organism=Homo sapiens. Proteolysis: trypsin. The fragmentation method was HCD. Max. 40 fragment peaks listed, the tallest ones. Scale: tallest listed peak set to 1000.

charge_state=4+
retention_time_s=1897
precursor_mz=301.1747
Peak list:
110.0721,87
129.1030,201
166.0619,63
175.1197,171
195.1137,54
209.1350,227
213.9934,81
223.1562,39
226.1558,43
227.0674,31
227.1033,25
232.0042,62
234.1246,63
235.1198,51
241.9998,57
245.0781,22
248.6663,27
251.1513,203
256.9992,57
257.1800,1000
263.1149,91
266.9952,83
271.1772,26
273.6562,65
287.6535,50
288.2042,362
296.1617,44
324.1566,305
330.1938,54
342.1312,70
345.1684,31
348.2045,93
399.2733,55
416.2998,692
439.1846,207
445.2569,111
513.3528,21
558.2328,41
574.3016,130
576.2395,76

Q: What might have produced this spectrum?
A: LHPPEDPKLR 99%

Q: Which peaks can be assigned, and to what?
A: 110.0721 [H immonium], 175.1197 [y1], 195.1137 [int(PP)], 223.1562 [a2], 226.1558 [int(PK)], 227.0674 [int(ED-H2O)], 227.1033 [int(PE)], 235.1198 [int(HP)], 245.0781 [int(ED)], 248.6663 [y4-NH3++], 251.1513 [b2], 257.1800 [y4++], 271.1772 [y2-NH3], 287.6535 [b5++], 288.2042 [y2], 324.1566 [int(PPE)], 330.1938 [b3-H2O], 342.1312 [int(PED)], 345.1684 [b6++], 348.2045 [b3], 399.2733 [y3-NH3], 416.2998 [y3], 439.1846 [int(PPED)], 445.2569 [b4], 513.3528 [y4], 574.3016 [b5]